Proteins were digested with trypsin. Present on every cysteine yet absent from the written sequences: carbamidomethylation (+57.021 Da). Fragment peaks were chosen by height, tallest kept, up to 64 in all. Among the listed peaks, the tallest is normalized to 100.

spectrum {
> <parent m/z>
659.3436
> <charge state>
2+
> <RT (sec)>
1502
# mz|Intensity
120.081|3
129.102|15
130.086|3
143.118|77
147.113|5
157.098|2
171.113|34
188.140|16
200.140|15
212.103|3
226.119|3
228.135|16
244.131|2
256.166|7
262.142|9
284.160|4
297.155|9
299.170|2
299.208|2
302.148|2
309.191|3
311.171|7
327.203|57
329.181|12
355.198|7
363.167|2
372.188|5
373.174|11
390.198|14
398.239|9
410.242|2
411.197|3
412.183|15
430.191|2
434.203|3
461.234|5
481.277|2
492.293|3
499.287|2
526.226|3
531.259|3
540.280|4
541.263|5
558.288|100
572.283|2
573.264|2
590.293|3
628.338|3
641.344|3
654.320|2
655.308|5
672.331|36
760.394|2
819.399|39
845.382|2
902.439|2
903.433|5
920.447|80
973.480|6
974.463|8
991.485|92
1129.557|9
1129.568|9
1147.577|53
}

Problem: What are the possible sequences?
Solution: AVK[+27.9949]ATFNPAQDK - fairly high

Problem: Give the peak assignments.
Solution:
y1: 147.113
y2: 262.142
y3: 390.198
y4: 461.234
y5: 558.288
y6: 672.331
y7: 819.399
y8: 920.447
y9: 991.485
y10: 1147.577
b2: 171.113
b3: 327.203
b4: 398.239
b5: 499.287
b7: 760.394
y1-H2O: 129.102
y1-NH3: 130.086
y2-H2O: 244.131
y3-H2O: 372.188
y3-NH3: 373.174
y5-H2O: 540.280
y5-NH3: 541.263
y6-H2O: 654.320
y6-NH3: 655.308
y8-H2O: 902.439
y9-H2O: 973.480
y9-NH3: 974.463
y10-H2O: 1129.568
b3-H2O: 309.191
b5-H2O: 481.277
a2: 143.118
a3: 299.208
K[+27.9949]A-CO internal: 200.140
NP internal: 212.103
K[+27.9949]A internal: 228.135
VK[+27.9949] internal: 256.166
PAQ internal: 297.155
K[+27.9949]AT-H2O internal: 311.171
K[+27.9949]AT internal: 329.181
TFN internal: 363.167
NPAQ internal: 411.197
PAQD internal: 412.183
ATFN internal: 434.203
immonium F: 120.081

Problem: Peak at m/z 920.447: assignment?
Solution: The ion at m/z 920.447 is y8, corresponding to the last 8 residues (TFNPAQDK), charge 1+.

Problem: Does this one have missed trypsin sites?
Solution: No site was missed.